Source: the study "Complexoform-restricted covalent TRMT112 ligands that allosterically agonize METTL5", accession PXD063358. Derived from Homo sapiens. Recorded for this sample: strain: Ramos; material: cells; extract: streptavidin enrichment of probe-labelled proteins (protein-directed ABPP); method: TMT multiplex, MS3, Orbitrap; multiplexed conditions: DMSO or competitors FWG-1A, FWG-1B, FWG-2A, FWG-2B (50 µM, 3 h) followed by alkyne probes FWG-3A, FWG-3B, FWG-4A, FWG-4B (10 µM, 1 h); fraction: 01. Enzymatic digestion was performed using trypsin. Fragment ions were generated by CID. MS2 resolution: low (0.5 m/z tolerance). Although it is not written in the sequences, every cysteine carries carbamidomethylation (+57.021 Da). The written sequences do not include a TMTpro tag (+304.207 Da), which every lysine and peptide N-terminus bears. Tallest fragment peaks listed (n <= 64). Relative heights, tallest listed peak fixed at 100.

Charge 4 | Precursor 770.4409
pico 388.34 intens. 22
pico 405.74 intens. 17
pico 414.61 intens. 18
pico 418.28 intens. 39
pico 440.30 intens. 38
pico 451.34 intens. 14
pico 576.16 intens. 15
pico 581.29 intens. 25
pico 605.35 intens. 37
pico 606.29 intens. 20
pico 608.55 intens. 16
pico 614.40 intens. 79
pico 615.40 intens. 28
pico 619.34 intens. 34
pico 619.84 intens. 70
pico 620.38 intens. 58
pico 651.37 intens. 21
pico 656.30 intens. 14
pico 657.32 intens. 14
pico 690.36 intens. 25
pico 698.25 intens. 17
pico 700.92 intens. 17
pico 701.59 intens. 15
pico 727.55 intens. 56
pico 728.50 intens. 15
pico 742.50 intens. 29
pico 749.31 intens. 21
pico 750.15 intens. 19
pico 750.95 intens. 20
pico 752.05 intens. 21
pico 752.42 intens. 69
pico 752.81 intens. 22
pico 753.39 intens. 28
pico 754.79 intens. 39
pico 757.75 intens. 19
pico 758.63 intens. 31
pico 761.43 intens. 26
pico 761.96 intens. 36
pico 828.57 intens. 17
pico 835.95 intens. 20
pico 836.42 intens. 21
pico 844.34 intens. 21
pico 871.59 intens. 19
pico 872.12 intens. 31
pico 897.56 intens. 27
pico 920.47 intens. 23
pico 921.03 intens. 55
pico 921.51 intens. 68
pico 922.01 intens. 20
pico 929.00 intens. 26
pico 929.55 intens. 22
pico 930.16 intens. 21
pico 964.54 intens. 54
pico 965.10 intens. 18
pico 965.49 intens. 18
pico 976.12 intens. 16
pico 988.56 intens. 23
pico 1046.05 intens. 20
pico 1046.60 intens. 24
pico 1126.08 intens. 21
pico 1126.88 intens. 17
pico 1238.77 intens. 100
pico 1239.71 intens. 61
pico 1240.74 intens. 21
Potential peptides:
- LPVITCYADAKPGLQTHGFIIR (0.99)
Modifications: only the fixed ones; Formula: C129[13C]14H230N32[15N]4O36S; Monoisotopic mass: 3077.7345 Da; Bonds covered: 12 of 21; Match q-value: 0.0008; Protein's organism: Homo sapiens; Observed mass: 3077.734 Da; Residues whose order the peaks leave open: P2-V3, P12-T16, G18-R22
Matched peaks:
y5 605.35
y6 742.50
y11 1238.77
y11^2 619.84
y12^2 835.95
y13^2 871.59
y14^2 929.00
y15^2 964.54
y17^2 1126.08
b1 418.28
b3 614.40
b4 727.55
b5 828.57
b6 988.56
b11^2 921.51
b3 M+1 615.40
b4 M+1 728.50
y11 M+1 1239.71